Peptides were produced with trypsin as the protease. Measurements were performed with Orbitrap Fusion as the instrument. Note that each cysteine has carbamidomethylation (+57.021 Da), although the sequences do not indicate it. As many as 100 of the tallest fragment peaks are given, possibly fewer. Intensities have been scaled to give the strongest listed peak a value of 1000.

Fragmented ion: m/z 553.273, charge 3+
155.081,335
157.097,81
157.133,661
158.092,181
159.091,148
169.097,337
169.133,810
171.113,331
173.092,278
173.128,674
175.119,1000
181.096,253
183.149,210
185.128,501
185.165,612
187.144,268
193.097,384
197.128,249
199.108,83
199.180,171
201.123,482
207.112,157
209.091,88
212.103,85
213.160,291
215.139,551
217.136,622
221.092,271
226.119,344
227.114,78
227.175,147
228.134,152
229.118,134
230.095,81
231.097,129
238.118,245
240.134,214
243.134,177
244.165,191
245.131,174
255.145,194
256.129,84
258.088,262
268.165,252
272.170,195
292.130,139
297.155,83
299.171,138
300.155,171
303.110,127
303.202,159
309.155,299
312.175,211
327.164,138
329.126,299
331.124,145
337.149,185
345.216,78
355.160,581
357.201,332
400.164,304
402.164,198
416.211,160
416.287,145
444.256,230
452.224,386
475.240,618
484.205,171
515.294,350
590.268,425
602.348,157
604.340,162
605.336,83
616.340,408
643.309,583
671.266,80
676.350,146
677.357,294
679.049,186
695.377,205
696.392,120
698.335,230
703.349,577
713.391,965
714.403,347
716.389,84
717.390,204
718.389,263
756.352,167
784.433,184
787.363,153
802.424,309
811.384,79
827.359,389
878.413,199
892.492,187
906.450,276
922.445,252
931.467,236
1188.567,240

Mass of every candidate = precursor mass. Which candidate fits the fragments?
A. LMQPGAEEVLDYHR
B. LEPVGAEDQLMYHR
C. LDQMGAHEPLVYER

Choice A, LMQPGAEEVLDYHR.

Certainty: almost certain
Annotated peaks:
  158.09 y1-17
  175.12 y1
  217.14 a2
  226.12 internal PGA
  245.13 b2
  312.18 y2
  355.16 internal PGAE
  452.22 b4-18
  475.24 y3
  484.21 internal PGAEE
  590.27 y4
  643.31 y11^2+
  698.34 y12-18^2+
  703.35 y5
  802.42 y6
  931.47 y7
  1188.57 y10